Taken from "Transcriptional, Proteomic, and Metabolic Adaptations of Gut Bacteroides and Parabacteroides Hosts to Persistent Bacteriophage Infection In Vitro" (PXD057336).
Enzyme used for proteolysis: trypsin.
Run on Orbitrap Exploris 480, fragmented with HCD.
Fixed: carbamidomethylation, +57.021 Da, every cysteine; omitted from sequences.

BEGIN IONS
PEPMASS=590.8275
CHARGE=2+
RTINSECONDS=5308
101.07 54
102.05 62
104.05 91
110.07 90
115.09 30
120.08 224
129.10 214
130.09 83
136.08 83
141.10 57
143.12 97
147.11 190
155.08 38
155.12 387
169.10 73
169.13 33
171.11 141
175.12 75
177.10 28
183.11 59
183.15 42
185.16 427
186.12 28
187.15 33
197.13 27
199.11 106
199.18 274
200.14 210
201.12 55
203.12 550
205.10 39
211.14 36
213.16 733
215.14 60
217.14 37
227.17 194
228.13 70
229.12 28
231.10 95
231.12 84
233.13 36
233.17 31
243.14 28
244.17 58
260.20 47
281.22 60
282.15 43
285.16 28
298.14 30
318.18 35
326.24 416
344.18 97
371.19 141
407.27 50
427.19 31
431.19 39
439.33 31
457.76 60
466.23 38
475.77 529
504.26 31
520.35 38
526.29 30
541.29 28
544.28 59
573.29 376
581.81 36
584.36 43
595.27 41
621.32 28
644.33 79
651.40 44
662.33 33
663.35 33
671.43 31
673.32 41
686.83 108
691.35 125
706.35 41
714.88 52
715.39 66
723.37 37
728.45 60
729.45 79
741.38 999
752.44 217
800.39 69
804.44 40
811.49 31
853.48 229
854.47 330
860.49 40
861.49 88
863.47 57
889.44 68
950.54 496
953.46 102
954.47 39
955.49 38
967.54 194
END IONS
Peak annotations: [(147.11, "y1 +K"), (260.20, "y2 +I"), (407.27, "y3 +F"), (520.35, "y4 +L"), (651.40, "y5 +M"), (752.44, "y6 +T"), (853.48, "y7 +T"), (950.54, "y8 +P"), (475.77, "y8(2+)"), (541.29, "y9(2+) +M"), (231.12, "b2 +VM"), (129.10, "y1-18"), (130.09, "y1-17"), (203.12, "a2"), (544.28, "int PTTML"), (691.35, "int PTTMLF"), (104.05, "immonium M"), (120.08, "immonium F")]
Peptide: VMPTTMLFIK - secure, 99%
Calculated mass: 1179.6396 Da
Precursor error: +0.7 ppm
Order taken from the database: none
Likely interfering peptide: VLILPAPAEEK (2+), giving b2 213.16, b3 326.24, b4 439.33, y5 573.29, y6 644.33, y7 741.38, y8 854.47, y9 967.54